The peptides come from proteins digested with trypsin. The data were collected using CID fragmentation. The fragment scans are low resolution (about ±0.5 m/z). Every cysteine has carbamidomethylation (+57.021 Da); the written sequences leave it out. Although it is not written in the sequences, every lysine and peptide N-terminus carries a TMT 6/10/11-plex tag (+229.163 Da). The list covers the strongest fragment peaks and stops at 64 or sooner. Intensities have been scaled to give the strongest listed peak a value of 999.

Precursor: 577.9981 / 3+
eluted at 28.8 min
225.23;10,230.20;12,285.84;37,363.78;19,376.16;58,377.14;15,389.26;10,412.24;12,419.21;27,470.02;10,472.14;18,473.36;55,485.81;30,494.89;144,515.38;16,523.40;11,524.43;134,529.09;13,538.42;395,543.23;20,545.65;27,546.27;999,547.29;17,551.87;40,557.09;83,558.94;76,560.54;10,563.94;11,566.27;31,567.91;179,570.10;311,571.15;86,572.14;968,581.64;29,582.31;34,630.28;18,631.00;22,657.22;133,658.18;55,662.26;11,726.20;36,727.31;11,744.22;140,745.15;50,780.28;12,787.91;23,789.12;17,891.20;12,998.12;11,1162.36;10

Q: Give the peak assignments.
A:
| m/z | ion |
|---|---|
| 376.16 | y(1) +K |
| 473.36 | y(2) +P |
| 570.10 | y(3) +P |
| 285.84 | y(3)²⁺ |
| 494.89 | y(7)²⁺ |
| 631.00 | y(10)²⁺ +GQS |
| 744.22 | b(5) |
| 581.64 | b(9)²⁺ |
| 485.81 | y(7)-H2O²⁺ |
| 726.20 | b(5)-H2O |
| 538.42 | y(8)²⁺ or b(8)²⁺ |
| 657.22 | y(4) or b(4) |
| 572.14 | parent-H2O³⁺ |
| 377.14 | y(1)+i |
| 571.15 | y(3)+i |
| 727.31 | b(5)-H2O+i |
| 745.15 | b(5)+i |

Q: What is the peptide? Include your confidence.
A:
- LEGQSPPHSPPK 99%

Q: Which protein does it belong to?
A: Evolutionarily conserved signaling intermediate in Toll pathway, mitochondrial (Ecsit, Q9QZH6), residues 406 to 417.

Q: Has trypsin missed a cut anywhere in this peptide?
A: None.

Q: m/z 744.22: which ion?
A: That's b(5) at m/z 744.22, in other words the first 5 residues (LEGQS), charge 1+.

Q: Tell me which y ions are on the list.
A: y1, y2, y3, y7 and y10.